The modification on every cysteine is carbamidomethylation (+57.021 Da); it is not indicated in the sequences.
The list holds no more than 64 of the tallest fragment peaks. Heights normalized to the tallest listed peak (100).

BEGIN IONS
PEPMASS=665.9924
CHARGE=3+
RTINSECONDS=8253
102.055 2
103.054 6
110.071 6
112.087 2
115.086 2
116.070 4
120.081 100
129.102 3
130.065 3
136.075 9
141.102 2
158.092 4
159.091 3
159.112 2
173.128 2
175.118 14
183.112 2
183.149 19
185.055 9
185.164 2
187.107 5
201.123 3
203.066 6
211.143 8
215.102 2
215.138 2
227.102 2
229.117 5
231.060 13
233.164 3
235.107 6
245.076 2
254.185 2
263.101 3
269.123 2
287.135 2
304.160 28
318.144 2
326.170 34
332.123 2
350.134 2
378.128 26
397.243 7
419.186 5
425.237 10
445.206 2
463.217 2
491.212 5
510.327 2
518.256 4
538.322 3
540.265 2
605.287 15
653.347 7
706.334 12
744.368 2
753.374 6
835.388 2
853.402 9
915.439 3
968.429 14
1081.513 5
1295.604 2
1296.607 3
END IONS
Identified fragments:
- E immonium, 102.055
- R-NH3 immonium, 112.087
- F immonium, 120.081
- y1-NH3, 158.092
- internal SV-CO, 159.112
- y1, 175.118
- internal IP-CO, 183.149
- internal SV, 187.107
- internal LD-CO, 201.123
- a2, 203.066
- internal IP, 211.143
- internal DV, 215.102
- internal LD, 229.117
- b2, 231.060
- internal DF-CO, 235.107
- internal DE, 245.076
- internal DF, 263.101
- y2-NH3, 287.135
- y2, 304.160
- internal PLD, 326.170
- a3, 350.134
- b3, 378.128
- y3, 419.186
- internal PLDV, 425.237
- a4, 463.217
- b4, 491.212
- y4, 518.256
- internal PLDVI, 538.322
- y5, 605.287
- internal PLDVID, 653.347
- y6, 706.334
- y13-H2O++, 744.368
- y13++, 753.374
- y7-H2O, 835.388
- y7, 853.402
- b8, 915.439
- y8, 968.429
- y9, 1081.513
- y11, 1295.604
- y11 iso1, 1296.607
Peptide: DDFIPLDVIDFTSVDER - 99%
PTMs: none
Precursor error: +4.0 ppm
Intensity explained: 84%
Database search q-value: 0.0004
Measured neutral mass: 1994.955 Da

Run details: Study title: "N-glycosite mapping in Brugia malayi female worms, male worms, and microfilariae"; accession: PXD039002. The sample under study is from Brugia malayi. Recorded for this sample: material: microfilariae; time: microfilariae; treatment: PNGase F deglycosylation in 18O water; extract: total tryptic peptides (no enrichment). Proteolysis: trypsin. Data were collected with HCD fragmentation on Q Exactive.